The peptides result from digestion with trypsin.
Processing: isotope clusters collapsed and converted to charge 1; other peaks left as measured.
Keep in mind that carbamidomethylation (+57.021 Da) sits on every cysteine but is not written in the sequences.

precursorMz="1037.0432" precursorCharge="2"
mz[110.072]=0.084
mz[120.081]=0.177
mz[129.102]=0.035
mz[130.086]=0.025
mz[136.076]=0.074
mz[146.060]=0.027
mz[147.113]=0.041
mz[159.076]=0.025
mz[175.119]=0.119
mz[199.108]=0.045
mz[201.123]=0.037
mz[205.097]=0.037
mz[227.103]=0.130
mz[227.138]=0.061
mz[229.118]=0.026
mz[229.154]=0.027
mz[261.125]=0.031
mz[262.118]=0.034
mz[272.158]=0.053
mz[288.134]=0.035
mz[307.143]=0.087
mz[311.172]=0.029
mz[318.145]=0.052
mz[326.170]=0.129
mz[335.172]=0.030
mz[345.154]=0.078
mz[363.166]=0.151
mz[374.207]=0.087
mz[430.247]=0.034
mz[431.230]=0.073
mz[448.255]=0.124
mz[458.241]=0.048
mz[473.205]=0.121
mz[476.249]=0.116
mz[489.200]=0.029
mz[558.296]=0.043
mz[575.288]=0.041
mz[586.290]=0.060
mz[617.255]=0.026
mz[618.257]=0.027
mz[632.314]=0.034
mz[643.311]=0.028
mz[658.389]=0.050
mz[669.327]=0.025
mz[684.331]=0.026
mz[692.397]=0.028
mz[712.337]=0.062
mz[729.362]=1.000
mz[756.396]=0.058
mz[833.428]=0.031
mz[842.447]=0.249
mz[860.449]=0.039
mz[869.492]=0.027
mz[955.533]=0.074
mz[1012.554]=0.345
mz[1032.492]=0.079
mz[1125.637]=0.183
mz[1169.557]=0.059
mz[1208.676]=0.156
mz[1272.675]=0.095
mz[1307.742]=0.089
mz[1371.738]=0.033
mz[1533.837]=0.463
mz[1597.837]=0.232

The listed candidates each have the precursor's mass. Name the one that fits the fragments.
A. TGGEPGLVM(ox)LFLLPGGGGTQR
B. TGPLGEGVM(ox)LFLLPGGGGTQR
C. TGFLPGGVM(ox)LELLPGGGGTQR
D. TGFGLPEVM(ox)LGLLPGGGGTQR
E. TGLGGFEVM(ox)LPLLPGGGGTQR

Best fit: D
Matched ions (b and y): 7 for A, 7 for B, 7 for C, 14 for D and 8 for E.

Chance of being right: 99%
Peak assignments: 729.362 is y8 | 1533.837 is y16-CH4SO | 1012.554 is y11 | 842.447 is y9 | 1597.837 is y16 | 1125.637 is y12 | 120.081 is imm. F | 1208.676 is y13-CH4SO | 363.166 is b4 | 227.103 is int PE | 326.170 is int PEV | 448.255 is a5 | 473.205 is int PEVM(ox) | 175.119 is y1 | 476.249 is b5 | 1272.675 is y13 | 1307.742 is y14-CH4SO | 345.154 is b4-H2O | 955.533 is y10 | 431.230 is int M(ox)LGL | 712.337 is y8-NH3 | 586.290 is int PEVM(ox)L | 458.241 is b5-H2O | 199.108 is int PE-CO | 575.288 is y6 | 205.097 is int GF | 201.123 is int EV-CO | 288.134 is b3-H2O | 262.118 is int GFG | 632.314 is y7 | 1371.738 is y14 | 261.125 is int M(ox)L | 335.172 is a4 | 643.311 is int PEVM(ox)LG | 684.331 is b7-H2O | 229.118 is int EV | 159.076 is b2